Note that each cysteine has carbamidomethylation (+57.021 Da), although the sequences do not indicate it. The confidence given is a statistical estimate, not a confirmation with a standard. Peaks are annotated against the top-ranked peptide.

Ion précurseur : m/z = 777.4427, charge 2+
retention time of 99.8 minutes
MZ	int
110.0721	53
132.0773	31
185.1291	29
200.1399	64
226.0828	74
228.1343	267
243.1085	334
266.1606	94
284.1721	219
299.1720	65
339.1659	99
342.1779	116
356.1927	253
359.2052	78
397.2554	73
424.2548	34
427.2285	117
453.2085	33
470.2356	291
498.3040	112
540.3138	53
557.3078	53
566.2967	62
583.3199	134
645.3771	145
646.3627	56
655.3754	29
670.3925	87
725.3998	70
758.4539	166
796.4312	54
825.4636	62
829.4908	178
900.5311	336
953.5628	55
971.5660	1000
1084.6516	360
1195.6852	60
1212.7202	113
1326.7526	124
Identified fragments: y_2 284.1721 | y_3 397.2554 | y_4 498.3040 | y_5 645.3771 | y_6 758.4539 | y_7 829.4908 | y_8 900.5311 | y_9 971.5660 | y_10 1084.6516 | y_11 1212.7202 | y_12 1326.7526 | b_2 228.1343 | b_3 342.1779 | b_4 470.2356 | b_5 583.3199 | b_7 725.3998 | b_8 796.4312 | y_2-H2O 266.1606 | y_9-H2O 953.5628 | y_11-NH3 1195.6852 | b_4-NH3 453.2085 | b_5-NH3 566.2967 | a_2 200.1399 | internal IA 185.1291 | internal NQ 243.1085 | internal INQ 356.1927 | internal NQIA 427.2285 | imm(H) 110.0721
Sequence: [+43.0058]-AINQIAAALFTIHK (near certain)
Mods: carbamylation on the N-terminus; Formula: C71H116N20O19; Calculated mass: 1552.8726 Da; Mass error: -1.1 ppm; Explained intensity: 87%; Protein match: Nck-associated protein 1 (NCKAP1, Q9Y2A7); Position in protein: 1035-1048; Taxon: Homo sapiens; Observed mass: 1552.871 Da; Residues whose order the peaks leave open: A1-I2, H13-K14

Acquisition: The sample comes from Homo sapiens. Recorded for this sample: strain: U2OS; treatment: hydroxyurea; time: 2 h; extract: His10-SUMO-2 conjugate purification (denaturing). Digestion of the proteins employed trypsin. Fragmented using HCD.